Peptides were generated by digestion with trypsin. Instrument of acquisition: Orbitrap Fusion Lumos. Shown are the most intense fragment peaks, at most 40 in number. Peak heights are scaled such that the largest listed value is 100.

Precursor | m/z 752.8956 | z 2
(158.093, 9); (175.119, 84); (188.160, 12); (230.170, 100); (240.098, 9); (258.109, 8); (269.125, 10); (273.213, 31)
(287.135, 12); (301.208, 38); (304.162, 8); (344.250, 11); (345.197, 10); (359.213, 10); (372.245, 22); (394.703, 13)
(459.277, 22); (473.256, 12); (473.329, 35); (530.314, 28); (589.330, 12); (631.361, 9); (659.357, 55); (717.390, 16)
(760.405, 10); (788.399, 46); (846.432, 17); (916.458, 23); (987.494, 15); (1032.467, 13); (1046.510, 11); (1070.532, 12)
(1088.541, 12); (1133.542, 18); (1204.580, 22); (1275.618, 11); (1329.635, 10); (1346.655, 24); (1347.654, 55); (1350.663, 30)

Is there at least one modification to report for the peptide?
Yes, modified as follows: a TMT 6/10/11-plex tag on the N-terminus.

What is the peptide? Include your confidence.
[+229.1629]-AASAEEQATIER, probability 0.99

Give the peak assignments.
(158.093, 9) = y1-NH3; (175.119, 84) = y1; (188.160, 12) = ?; (230.170, 100) = intact tag; (240.098, 9) = int. EQ-H2O; (258.109, 8) = int. EQ; (269.125, 10) = ?; (273.213, 31) = a1
(287.135, 12) = y2-NH3; (301.208, 38) = b1; (304.162, 8) = y2; (344.250, 11) = a2; (345.197, 10) = ?; (359.213, 10) = ?; (372.245, 22) = b2; (394.703, 13) = ?
(459.277, 22) = b3; (473.256, 12) = ?; (473.329, 35) = ?; (530.314, 28) = b4; (589.330, 12) = y5; (631.361, 9) = a5; (659.357, 55) = b5; (717.390, 16) = y6
(760.405, 10) = a6; (788.399, 46) = b6; (846.432, 17) = y7; (916.458, 23) = b7; (987.494, 15) = b8; (1032.467, 13) = ?; (1046.510, 11) = y9; (1070.532, 12) = b9-H2O
(1088.541, 12) = b9; (1133.542, 18) = y10; (1204.580, 22) = y11; (1275.618, 11) = ?; (1329.635, 10) = ?; (1346.655, 24) = ?; (1347.654, 55) = ?; (1350.663, 30) = ?